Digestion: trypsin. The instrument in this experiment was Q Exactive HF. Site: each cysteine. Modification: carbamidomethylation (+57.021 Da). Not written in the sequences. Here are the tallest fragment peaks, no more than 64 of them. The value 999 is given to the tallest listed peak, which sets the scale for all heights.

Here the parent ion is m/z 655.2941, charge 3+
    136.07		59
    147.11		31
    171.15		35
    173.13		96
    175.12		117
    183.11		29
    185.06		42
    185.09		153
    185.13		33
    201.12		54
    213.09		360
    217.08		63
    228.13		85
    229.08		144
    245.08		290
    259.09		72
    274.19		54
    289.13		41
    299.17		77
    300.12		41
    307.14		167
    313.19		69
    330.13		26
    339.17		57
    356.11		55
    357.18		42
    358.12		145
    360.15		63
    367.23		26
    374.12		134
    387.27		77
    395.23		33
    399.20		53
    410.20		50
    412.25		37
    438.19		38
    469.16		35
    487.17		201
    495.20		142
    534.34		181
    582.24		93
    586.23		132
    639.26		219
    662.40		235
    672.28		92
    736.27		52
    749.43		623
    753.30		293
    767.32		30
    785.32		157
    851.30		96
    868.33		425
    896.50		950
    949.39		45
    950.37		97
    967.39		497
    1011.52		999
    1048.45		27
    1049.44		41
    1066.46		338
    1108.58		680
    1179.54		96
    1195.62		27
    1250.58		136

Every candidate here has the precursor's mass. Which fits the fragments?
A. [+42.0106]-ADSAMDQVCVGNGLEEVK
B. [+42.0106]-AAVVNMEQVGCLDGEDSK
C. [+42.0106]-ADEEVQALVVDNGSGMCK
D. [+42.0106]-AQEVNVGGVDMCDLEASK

[+42.0106]-ADEEVQALVVDNGSGMCK, option C.

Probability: 99%
Fragment matches:
| m/z | ion |
|---|---|
| 967.39 | y9 |
| 868.33 | y8 |
| 1066.46 | y10 |
| 753.30 | y7 |
| 639.26 | y6 |
| 487.17 | b4 |
| 307.14 | y2 |
| 785.32 | b7 |
| 358.12 | b3 |
| 229.08 | b2 |
| 495.20 | y4 |
| 1250.58 | y12 |
| 374.12 | int DEE |
| 586.23 | b5 |
| 950.37 | y9-NH3 |
| 1179.54 | y11 |
| 851.30 | y8-NH3 |
| 582.24 | y5 |
| 299.17 | int VQA |
| 313.19 | int QAL |
| 339.17 | int EVQ-H2O |
| 356.11 | int DEE-H2O |
| 736.27 | y7-NH3 |
| 949.39 | y9-H2O |
| 357.18 | int EVQ |
| 1049.44 | y10-NH3 |
| 289.13 | y2-H2O |
| 438.19 | y3 |
| 412.25 | int VQAL |
| 469.16 | b4-H2O |
| 147.11 | y1 |
| 767.32 | b7-H2O |
| 1048.45 | y10-H2O |
| 330.13 | a3 |
Probably mixed in: LSPDFSQFLVR, charge 2, m/z 654.85; its peaks: y1 175.12, b2 201.12, y2 274.19, y3 387.27, y4 534.34, y5 662.40, y6 749.43, y7 896.50, y8 1011.52, y9 1108.58, y10 1195.62